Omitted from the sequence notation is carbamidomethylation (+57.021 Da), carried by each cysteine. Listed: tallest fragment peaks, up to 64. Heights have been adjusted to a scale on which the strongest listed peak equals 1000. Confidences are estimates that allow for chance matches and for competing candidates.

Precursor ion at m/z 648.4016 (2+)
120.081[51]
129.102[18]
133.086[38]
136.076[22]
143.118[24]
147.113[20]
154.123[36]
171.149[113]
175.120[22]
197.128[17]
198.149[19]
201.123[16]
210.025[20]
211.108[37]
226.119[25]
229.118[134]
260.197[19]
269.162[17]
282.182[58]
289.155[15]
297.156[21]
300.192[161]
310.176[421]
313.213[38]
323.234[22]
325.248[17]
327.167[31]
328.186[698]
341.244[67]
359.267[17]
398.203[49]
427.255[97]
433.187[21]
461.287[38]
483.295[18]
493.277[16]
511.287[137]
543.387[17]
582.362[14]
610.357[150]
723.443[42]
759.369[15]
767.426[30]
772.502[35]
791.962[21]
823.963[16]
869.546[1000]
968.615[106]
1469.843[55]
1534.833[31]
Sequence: (fo)-VTVVPSAAALVIK
ID confidence: leaning
Lower-ranked matches: VT(fo)VVPSAAALVIK [doubtful]
Too few site-determining ions to place the modification firmly.
Measured neutral mass: 1294.789 Da
Assigned peaks under the best match: y1-18 at 129.10, y1 at 147.11, VP internal at 197.13, a2 at 201.12, b2-18 at 211.11, b2 at 229.12, y2 at 260.20, a3 at 300.19, b3-18 at 310.18, PSAA internal at 327.17, b3 at 328.19, y3 at 359.27, PSAAA internal at 398.20, b4 at 427.26, PSAAAL internal at 511.29, y5 at 543.39, y9 at 869.55, y10 at 968.62

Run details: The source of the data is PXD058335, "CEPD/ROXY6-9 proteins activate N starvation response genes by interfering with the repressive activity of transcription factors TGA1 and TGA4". This sample is of Arabidopsis thaliana origin. Sample details: strain: Col-0; material: root; treatment: biotin 150 µM, 1 h; extract: streptavidin pull-down of biotinylated proteins. Proteins were proteolysed with trypsin. Analysis was carried out on Q Exactive HF. The peak lists were processed by MaxQuant, which moves fragments of known charge to their 1+ m/z.